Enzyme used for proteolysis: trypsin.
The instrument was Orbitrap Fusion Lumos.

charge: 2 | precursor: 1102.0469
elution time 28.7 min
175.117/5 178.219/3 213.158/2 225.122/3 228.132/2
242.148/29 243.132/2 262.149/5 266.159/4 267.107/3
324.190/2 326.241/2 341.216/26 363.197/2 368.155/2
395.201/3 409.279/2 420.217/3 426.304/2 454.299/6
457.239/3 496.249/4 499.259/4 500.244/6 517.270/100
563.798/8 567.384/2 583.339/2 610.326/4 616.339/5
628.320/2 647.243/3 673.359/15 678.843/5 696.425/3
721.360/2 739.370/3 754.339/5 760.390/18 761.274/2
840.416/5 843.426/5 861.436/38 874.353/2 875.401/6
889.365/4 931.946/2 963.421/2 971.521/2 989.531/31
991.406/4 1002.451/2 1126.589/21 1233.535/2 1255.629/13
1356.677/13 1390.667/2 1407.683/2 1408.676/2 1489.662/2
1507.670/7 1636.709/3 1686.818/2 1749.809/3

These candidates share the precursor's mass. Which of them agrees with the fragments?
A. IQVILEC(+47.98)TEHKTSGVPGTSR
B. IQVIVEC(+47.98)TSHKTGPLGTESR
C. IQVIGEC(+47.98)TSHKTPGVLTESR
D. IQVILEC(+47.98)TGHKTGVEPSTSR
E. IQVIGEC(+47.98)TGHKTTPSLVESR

A, which is IQVILEC(+47.98)TEHKTSGVPGTSR. b and y ions matched: 28 for A, 8 for B, 8 for C, 18 for D and 9 for E.

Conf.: good
Labelled peaks: 175.117 is y1; 213.158 is internal VI; 225.122 is b2-NH3; 228.132 is internal QV; 242.148 is b2; 243.132 is internal LE; 262.149 is y2; 266.159 is internal HK; 267.107 is internal EH; 324.190 is b3-NH3; 326.241 is internal VIL; 341.216 is b3; 363.197 is y3; 368.155 is internal TEH; 395.201 is internal EHK; 420.217 is y4; 426.304 is a4; 454.299 is b4; 496.249 is internal TEHK; 499.259 is y5-H2O; 500.244 is y5-NH3; 517.270 is y5; 563.798 is y11++; 567.384 is b5; 616.339 is y6; 628.320 is y12++; 673.359 is y7; 678.843 is y13++; 696.425 is b6; 754.339 is y14++; 760.390 is y8; 843.426 is y9-H2O; 861.436 is y9; 875.401 is y16++; 931.946 is y17++; 971.521 is y10-H2O; 989.531 is y10; 1126.589 is y11; 1255.629 is y12; 1356.677 is y13; 1489.662 is y14-H2O; 1507.670 is y14; 1636.709 is y15; 1686.818 is b15; 1749.809 is y16